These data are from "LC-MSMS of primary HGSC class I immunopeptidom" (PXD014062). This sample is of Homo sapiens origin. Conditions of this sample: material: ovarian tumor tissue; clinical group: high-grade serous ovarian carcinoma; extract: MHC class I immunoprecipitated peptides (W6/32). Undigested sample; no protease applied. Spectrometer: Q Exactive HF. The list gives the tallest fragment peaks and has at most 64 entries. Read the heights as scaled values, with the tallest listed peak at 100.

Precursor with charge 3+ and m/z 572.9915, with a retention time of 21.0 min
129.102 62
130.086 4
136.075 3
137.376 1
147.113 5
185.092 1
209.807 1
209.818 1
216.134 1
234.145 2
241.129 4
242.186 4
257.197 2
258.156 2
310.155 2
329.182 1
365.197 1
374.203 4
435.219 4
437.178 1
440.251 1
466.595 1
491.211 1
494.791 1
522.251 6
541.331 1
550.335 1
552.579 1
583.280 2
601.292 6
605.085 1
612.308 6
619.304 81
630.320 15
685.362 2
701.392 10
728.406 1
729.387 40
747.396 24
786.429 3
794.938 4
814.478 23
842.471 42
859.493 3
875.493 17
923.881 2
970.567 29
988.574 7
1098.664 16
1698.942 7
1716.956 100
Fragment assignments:
| m/z | ion |
|---|---|
| 147.113 | y1 +K |
| 234.145 | y2 +S |
| 435.219 | y5 +GGS |
| 522.251 | y6 +S |
| 619.304 | y7 +P |
| 310.155 | y7++ |
| 747.396 | y8 +K |
| 374.203 | y8++ |
| 875.493 | y9 +K |
| 988.574 | y10 +I |
| 494.791 | y10++ |
| 258.156 | b2 +TR |
| 630.320 | b6 |
| 729.387 | b7 +V |
| 365.197 | b7++ |
| 842.471 | b8 +I |
| 970.567 | b9 +K |
| 1098.664 | b10 +K |
| 129.102 | y1-H2O |
| 130.086 | y1-NH3 |
| 216.134 | y2-H2O |
| 601.292 | y7-H2O |
| 241.129 | b2-NH3 |
| 612.308 | b6-H2O |
| 701.392 | a7 |
| 814.478 | a8 |
| 1716.956 | p |
| 185.092 | internal PS |
| 242.186 | internal IK |
| 257.197 | internal KK |
Candidate: TRPSSTVIKKPSGGSSK
Confidence in the match: 99%
Modifications: none | Molecular formula: C72H129N23O25 | Calculated monoisotopic mass: 1715.9530 Da | Mass error: -0.2 ppm | Matched intensity: 93% | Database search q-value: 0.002 | Residues whose order the peaks leave open: T1-R2, P3-T6, G13-S15